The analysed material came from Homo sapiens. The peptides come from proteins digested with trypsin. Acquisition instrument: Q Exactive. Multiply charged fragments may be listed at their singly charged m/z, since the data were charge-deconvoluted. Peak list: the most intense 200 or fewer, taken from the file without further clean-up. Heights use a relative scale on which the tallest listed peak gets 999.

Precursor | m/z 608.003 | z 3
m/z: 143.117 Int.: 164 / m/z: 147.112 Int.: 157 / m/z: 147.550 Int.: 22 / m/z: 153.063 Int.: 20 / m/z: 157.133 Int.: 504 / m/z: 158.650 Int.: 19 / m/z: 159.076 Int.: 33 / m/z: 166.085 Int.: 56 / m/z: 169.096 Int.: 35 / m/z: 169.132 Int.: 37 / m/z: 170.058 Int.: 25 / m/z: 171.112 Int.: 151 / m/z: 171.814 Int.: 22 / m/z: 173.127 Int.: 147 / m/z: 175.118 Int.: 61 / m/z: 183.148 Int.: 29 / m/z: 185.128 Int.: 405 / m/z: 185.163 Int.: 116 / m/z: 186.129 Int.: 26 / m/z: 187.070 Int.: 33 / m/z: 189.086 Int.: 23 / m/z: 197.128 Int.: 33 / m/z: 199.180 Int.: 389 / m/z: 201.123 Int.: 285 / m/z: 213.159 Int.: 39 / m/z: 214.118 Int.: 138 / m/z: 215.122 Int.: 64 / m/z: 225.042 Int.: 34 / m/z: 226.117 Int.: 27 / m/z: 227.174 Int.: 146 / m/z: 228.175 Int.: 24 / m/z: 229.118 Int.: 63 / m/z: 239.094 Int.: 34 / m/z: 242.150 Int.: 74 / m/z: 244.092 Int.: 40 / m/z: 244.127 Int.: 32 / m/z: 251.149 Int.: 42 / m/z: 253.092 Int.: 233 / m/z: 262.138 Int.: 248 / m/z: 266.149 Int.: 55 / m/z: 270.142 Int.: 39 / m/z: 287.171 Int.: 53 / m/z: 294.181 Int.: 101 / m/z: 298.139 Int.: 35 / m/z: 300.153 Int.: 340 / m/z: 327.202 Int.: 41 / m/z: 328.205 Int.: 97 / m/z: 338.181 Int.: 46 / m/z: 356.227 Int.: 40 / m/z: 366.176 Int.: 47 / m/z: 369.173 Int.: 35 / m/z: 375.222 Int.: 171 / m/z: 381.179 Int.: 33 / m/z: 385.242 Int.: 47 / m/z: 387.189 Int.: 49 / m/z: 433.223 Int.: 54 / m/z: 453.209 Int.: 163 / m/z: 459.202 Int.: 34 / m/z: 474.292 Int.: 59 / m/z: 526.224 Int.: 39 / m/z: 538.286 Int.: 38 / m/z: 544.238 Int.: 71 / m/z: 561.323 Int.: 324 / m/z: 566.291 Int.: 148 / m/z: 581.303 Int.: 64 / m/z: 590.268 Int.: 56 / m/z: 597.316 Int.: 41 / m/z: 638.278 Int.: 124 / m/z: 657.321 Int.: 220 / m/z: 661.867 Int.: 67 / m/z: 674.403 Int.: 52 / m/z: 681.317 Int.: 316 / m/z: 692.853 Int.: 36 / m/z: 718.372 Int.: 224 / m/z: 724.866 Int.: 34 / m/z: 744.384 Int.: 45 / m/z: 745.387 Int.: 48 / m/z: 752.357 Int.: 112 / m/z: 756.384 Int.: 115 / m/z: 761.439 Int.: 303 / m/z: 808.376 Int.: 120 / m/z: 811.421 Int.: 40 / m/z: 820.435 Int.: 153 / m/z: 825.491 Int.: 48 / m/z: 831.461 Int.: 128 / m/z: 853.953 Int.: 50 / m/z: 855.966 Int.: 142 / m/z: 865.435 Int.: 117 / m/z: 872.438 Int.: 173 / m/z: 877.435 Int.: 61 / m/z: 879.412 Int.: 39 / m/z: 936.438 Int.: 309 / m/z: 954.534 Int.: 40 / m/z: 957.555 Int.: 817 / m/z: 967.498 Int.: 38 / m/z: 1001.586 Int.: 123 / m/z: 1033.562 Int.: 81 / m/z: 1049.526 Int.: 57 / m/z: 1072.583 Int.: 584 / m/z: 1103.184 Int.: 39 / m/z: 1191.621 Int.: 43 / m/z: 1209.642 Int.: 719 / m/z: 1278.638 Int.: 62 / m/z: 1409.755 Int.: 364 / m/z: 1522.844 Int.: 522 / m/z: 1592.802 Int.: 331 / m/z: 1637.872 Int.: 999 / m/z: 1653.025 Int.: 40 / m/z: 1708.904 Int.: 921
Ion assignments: y1 147.112, y2 262.138, y3 375.222, y4 474.292, y5 561.323, y6 674.403, y7 761.439, y9 957.555, y10 1072.583, y11 1209.642, y12^2 661.867, y13 1409.755, y14 1522.844, y15 1637.872, y16 1708.904, b2 185.128, b3 300.153, b8 865.435, b8^2 433.223, y2-H2O 244.127, y11-H2O 1191.621, a2 157.133, int AD-CO 159.076, int PV-CO 169.132, int IS-CO 173.127, int VL-CO 185.163, int AD 187.070, int PV 197.128, int IS 201.123, int VL 213.159, int DI 229.118, int LH 251.149, int HD 253.092, int SLH 338.181, int LHD 366.176, int SLHD 453.209, b2 isotope 186.129
Assignment: LADISLHDPVSISVLDK
Match probability: 0.99
Also possible: none found
Molecular formula: C81H136N20O27
Bonds covered: 15 of 16
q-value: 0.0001
Protein match: ATP-dependent DNA helicase DDX31 (DDX31, Q9H8H2)
Position in protein: 432-448
Neutral mass: 1820.987 Da
Order not shown by the fragments: P9-V10